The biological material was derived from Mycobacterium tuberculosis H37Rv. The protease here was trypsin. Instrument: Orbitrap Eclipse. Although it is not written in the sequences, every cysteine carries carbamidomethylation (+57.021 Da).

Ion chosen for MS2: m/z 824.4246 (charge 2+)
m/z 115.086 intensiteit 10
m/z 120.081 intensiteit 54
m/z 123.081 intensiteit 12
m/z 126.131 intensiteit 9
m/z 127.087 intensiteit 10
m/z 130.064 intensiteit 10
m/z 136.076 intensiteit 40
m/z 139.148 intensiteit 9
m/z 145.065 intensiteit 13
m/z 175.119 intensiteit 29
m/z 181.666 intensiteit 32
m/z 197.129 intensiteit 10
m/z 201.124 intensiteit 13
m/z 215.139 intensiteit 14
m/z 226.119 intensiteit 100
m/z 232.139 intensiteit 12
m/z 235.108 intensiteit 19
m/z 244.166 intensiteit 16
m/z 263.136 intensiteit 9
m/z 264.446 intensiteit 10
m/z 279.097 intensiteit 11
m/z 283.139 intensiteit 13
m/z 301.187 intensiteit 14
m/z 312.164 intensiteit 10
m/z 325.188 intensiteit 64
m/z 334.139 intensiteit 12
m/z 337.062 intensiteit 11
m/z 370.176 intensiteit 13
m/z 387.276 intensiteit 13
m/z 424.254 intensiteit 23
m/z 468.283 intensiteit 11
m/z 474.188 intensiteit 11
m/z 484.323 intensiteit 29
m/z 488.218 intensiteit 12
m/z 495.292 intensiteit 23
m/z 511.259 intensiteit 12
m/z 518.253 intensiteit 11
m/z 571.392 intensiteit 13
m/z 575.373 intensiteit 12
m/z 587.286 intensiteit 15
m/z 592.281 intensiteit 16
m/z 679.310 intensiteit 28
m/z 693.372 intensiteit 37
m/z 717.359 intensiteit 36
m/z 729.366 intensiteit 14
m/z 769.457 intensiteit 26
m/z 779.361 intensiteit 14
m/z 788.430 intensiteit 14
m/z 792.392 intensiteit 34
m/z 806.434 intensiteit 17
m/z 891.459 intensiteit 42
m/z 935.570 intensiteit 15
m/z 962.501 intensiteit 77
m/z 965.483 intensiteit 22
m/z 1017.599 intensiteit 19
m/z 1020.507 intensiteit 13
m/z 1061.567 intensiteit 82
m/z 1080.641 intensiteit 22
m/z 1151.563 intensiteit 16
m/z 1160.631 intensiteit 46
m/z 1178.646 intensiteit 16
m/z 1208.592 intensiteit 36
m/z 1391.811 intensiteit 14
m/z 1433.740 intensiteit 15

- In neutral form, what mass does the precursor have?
  Neutral mass: 1646.835 Da; formula: (m/z − 1.00728) × 2.

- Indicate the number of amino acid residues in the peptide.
  Its length is 15 residues.

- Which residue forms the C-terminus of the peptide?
  Lysine, symbol K.

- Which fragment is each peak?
  592.28: y5; 679.31: y6 +S; 792.39: y7 +I; 891.46: y8 +V; 962.50: y9 +A; 1061.57: y10 +V; 1160.63: y11 +V; 693.37: y13++ +PQ; 488.22: b4; 587.29: b5 +V; 235.11: a2; 325.19: internal PQV; 424.25: internal PQVV; 495.29: internal PQVVA; 120.08: immonium F

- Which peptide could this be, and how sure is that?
  DFPQVVAVISNMAEK
Confidence in the match: 0.99

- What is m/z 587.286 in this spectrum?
  Peak at m/z 587.286, assigned b5: the first 5 residues (DFPQV), charge 1+.

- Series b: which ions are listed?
  b4 and b5.

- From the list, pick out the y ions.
  y5, y6, y7, y8, y9, y10, y11 and y13.

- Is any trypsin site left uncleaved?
  There are none.